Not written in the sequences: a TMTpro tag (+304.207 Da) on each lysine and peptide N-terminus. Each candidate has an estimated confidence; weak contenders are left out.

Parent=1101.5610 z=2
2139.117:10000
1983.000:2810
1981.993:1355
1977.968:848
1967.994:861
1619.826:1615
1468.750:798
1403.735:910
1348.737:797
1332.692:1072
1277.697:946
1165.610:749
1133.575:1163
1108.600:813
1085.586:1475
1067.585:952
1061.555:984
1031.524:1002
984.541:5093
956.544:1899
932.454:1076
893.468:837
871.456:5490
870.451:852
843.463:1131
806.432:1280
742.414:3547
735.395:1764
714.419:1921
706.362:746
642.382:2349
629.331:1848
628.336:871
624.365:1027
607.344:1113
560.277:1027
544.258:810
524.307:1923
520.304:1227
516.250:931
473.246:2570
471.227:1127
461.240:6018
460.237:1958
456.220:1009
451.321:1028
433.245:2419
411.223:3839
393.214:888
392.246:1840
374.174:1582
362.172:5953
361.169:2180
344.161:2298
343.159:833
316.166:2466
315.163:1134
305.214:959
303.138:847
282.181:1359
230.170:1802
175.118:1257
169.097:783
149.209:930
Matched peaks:
- 175.118: y1
- 473.246: y4
- 560.277: y5
- 392.246: b1
- 520.304: b2
- 735.395: b4
- 806.432: b5
- 893.468: b6
- 1277.697: b10
- 1348.737: b11
- 456.220: y4-NH3
- 1031.524: y10-CH4SO
- 1332.692: y13-CH4SO
- 305.214: whole tag
Peptide call: SQSQASLTGLAFM[+15.9949]SPSNR
Conf.: 90%
PTMs: oxidation on M13; Explained intensity: 15%; Cleavages seen: 10 of 17; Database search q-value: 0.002; Taxon: Mus musculus; Neutral mass: 2201.107 Da; Stretches of unproven order: S3-Q4, L7-L10, F12-M13, P15-N17

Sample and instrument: The sample was prepared from Mus musculus. Conditions of this sample: strain: C57BL/6J; genotype: wild type; mixed in run: ages 6, 15, 24 and 30 months. Proteolytic enzyme: trypsin. Spectra from Orbitrap Fusion Lumos.